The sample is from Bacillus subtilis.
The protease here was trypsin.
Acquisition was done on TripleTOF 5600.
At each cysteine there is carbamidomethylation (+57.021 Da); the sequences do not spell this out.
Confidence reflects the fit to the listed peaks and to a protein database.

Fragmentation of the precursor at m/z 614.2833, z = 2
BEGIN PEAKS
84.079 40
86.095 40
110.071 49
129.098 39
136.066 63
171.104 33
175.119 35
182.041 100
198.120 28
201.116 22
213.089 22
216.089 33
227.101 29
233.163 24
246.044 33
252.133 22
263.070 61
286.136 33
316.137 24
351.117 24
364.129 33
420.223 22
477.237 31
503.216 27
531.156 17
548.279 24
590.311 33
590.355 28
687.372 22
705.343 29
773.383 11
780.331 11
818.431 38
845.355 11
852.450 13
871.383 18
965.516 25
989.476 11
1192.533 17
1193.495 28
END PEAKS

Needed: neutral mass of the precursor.
Subtract 1.00728 from the m/z and multiply the result by 2: 1226.552 Da.

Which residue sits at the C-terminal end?
Arginine, symbol R.

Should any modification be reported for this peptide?
Yes. To be listed: oxidation on M2.

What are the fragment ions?
y1 (175.12), y4 (420.22), y5 (477.24), y7 (705.34), y8 (818.43), y9 (965.52), b2 (263.07), immonium L/I (86.10)

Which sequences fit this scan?
DM[+15.9949]FIDIGASSR, confident

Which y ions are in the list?
y1, y4, y5, y7, y8 and y9.

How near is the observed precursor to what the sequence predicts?
Expected m/z 614.2873; deviation -6.6 ppm.

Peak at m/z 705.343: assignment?
The peak at m/z 705.343 comes from y7, that is, the last 7 residues (DIGASSR), charge 1+.

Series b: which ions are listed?
b2.